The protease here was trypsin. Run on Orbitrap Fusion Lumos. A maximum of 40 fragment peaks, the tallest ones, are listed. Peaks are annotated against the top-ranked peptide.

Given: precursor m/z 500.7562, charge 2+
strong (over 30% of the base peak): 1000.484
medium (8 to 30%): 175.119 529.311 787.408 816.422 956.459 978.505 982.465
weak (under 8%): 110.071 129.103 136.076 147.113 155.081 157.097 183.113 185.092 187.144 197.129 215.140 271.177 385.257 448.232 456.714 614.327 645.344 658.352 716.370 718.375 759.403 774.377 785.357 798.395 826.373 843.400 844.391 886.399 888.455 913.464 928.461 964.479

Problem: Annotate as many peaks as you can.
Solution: 157.10 is a2, 175.12 is y1, 185.09 is b2, 448.23 is y9-H2O++, 529.31 is y5, 658.35 is y6, 759.40 is y7, 816.42 is y8

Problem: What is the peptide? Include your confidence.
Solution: SPGTEPSLGR
Assignment confidence: secure

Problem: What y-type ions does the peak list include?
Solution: y1, y5, y6, y7 and y8.

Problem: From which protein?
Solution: Uncharacterized protein (g.26810, A0A1B6GKN5, Cuerna arida), residues 122 to 131.

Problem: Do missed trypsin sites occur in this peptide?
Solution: Zero missed sites.